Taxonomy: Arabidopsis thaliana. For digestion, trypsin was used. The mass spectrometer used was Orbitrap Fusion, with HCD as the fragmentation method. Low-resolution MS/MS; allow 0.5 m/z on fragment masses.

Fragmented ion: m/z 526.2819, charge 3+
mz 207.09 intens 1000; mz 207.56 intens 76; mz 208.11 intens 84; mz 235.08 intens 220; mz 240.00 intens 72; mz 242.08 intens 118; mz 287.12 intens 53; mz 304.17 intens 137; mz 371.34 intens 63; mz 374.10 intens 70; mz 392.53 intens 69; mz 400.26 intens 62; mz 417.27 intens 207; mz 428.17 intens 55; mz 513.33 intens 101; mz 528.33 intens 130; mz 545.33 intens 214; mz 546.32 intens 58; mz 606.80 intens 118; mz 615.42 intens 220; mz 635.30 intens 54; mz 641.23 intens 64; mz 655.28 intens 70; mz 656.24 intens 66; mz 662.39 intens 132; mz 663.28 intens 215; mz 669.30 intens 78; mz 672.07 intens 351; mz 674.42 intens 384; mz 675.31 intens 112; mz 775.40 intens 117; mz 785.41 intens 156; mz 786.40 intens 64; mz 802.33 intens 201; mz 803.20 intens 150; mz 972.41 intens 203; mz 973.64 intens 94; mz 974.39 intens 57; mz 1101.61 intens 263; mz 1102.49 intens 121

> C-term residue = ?
Arginine, symbol R.

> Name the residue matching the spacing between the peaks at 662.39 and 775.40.
The spacing comes out at 113.01. That corresponds to leucine or isoleucine (L/I), residue mass 113.08.

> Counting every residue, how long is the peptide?
Peptide length = 13 residues.

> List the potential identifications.
SFLKEGIQEQLER 99%

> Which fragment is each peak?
[(304.17, "y_2"), (417.27, "y_3"), (545.33, "y_4"), (674.42, "y_5"), (802.33, "y_6"), (972.41, "y_8"), (1101.61, "y_9"), (615.42, "y_10++"), (672.07, "y_11++"), (235.08, "b_2"), (662.39, "b_6"), (775.40, "b_7"), (287.12, "y_2-NH3"), (400.26, "y_3-NH3"), (528.33, "y_4-NH3"), (785.41, "y_6-NH3"), (207.09, "a_2"), (606.80, "y_10-NH3++ or y_10-H2O++"), (546.32, "y_4 M+1"), (675.31, "y_5 M+1"), (786.40, "y_6-NH3 M+1"), (1102.49, "y_9 M+1")]

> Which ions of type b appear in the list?
b2, b6 and b7.

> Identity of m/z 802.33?
m/z 802.33 represents y_6, namely the last 6 residues (QEQLER), charge 1+.

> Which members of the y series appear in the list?
y2, y3, y4, y5, y6, y8, y9, y10 and y11.

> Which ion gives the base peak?
The signal at m/z 207.09 is annotated a_2: the first 2 residues (SF), charge 1+, minus CO.